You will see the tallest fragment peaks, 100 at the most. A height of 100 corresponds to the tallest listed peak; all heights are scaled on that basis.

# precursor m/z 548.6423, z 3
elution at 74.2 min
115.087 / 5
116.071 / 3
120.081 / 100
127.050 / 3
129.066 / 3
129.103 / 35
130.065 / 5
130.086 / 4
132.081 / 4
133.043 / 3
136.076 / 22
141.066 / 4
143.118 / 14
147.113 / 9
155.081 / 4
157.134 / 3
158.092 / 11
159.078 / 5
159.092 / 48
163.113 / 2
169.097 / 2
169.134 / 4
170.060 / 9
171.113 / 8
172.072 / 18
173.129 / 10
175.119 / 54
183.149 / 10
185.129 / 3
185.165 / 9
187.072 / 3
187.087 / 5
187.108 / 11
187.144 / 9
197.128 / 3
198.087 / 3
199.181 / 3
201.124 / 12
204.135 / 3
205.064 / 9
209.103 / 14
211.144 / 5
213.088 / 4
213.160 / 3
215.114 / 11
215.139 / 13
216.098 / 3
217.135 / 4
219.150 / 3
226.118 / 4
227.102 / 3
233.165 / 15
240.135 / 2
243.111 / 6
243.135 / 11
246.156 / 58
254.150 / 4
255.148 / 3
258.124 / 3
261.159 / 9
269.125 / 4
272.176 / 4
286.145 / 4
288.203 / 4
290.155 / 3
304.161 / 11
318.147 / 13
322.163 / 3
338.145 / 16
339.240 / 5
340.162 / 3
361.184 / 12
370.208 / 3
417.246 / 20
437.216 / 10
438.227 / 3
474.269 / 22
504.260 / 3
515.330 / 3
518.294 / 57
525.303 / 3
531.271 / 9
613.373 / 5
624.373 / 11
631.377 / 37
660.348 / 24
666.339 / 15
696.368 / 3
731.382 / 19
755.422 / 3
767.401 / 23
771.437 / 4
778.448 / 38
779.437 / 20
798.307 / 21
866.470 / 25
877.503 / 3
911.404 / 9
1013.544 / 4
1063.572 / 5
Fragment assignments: y1 +R at 175.119, y2 +E at 304.161, y3 +L at 417.246, y4 +T at 518.294, y5 +L at 631.377, y6 +F at 778.448, y7 +V at 877.503, y9 +DA at 1063.572, b3 +GGG at 172.072, b4 +A at 243.111, b5 +P at 340.162, b8 +LKD at 696.368, b9 +A at 767.401, b10 +V at 866.470, b11 +F at 1013.544, y1-NH3 at 158.092, y5-H2O at 613.373, a4 at 215.114, int. GAP at 226.118, int. PLK at 339.240, int. PLKDA at 525.303, int. PLKDAV at 624.373, F immonium at 120.081
Leading candidate: GGGAPLKDAVFLTLER
Confidence: 0.99
Next best: none in contention
Modifications: none; Chemical formula: C74H122N20O22; Theoretical neutral mass: 1642.9043 Da; Error: +0.5 ppm; Share of listed intensity explained: 40%; Neutral mass: 1642.905 Da

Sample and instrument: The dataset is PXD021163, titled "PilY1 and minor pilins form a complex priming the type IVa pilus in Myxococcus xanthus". The sample was sourced from Myxococcus xanthus DK 1622. Recorded for this sample: strain: DK1622 derivative. Proteolysis: trypsin. The instrument in this experiment was Q Exactive.